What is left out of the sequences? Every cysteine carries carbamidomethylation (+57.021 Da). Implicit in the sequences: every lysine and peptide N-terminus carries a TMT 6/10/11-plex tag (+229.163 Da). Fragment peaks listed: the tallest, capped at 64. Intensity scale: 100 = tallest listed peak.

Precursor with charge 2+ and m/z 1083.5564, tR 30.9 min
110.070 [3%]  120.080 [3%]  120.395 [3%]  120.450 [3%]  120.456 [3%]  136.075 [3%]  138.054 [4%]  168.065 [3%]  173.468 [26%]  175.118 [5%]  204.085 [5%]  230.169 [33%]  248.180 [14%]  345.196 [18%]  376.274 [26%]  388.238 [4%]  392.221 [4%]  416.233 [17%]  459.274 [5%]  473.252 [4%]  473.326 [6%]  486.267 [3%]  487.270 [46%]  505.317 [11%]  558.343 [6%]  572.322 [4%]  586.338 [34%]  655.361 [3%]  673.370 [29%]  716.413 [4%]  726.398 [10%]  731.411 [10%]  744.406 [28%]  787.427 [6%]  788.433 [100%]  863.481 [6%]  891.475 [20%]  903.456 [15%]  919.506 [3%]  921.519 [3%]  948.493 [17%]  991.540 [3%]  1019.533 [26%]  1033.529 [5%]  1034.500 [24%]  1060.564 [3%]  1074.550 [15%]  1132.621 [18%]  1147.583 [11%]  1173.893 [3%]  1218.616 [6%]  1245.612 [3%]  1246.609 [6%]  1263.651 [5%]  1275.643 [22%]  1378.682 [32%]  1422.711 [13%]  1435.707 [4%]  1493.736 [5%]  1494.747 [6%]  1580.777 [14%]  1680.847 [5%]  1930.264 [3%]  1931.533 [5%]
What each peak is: y1 +K at 376.274 | y2 +E at 505.317 | y4 +PE at 731.411 | y5 +G at 788.433 | y6 +D at 903.456 | y7 +M at 1034.500 | y8 +I at 1147.583 | y9 +A at 1218.616 | y10 +G at 1275.643 | y11 +F at 1422.711 | y12 +A at 1493.736 | y13 +S at 1580.777 | b1 +D at 345.196 | b2 +A at 416.233 | b3 +A at 487.270 | b4 +V at 586.338 | b5 +S at 673.370 | b6 +A at 744.406 | b7 +F at 891.475 | b8 +G at 948.493 | b9 +A at 1019.533 | b10 +I at 1132.621 | b11 +M at 1263.651 | b12 +D at 1378.682 | b13 +G at 1435.707 | b5-H2O at 655.361 | b6-H2O at 726.398 | a2 at 388.238 | a3 at 459.274 | a4 at 558.343 | a6 at 716.413 | a7 at 863.481 | a9 at 991.540 | p-H2O 2+ at 1074.550 | imm(F) at 120.080 | cleaved tag at 230.169 | y12 iso1 at 1494.747
Proposed sequence: DAAVSAFGAIMDGPEEK
Reliability: very high
Chemical formula: C89[13C]8H154N20[15N]2O31S; Calculated mass: 2165.1080 Da; Mass error: -4.5 ppm; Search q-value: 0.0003; From protein: Importin-95 (CTHT_0012280, G0S143); Taxon: Chaetomium thermophilum; Observed mass: 2165.098 Da; Order not fixed by the main ion series: P14-E15

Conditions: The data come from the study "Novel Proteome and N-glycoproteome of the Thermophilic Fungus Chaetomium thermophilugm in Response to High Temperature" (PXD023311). Species: Thermochaetoides thermophila. Conditions of this sample: strain: CGMCC 3.17990; material: mycelium; medium: CCM medium; time: 3 days growth; temperature: 30, 50 and 55 °C mixed in one TMT set; fraction: 11. The sample was digested using trypsin. Spectra were recorded on Q Exactive Plus using HCD fragmentation.